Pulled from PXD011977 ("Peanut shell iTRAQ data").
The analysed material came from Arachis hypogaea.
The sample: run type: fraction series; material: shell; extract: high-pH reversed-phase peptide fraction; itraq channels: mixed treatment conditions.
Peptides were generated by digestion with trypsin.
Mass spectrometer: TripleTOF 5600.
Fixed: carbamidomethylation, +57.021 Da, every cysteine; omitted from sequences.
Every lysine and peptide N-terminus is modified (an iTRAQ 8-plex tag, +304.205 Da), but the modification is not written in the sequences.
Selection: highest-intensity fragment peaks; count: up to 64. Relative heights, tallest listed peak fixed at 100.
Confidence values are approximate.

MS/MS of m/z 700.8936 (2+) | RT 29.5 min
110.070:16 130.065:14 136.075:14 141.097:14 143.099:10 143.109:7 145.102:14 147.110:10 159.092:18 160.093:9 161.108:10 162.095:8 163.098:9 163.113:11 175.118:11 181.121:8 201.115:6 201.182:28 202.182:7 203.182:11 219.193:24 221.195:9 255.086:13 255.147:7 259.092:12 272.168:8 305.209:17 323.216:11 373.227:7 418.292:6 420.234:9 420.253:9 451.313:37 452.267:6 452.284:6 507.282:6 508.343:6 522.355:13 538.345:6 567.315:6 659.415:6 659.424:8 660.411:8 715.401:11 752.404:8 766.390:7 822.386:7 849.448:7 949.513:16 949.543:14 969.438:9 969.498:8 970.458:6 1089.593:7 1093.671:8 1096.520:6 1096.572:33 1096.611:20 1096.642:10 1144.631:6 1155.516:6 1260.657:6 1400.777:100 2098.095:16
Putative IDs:
- FSFQLTTPR (prob. 0.90)
Formula: C58[13C]7H101N16[15N]O17 | Bond coverage: 5 of 8 | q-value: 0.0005 | Measured neutral mass: 1399.773 Da | Order not shown by the fragments: S2-F3, Q4-T6
Peak assignments:
ion	m/z
precursor+	1400.78
whole tag	305.21
y8+	949.51
y1+	175.12
y6+	715.40
y2+	272.17
y2-NH3+	255.15
y3+	373.23
b1+	452.28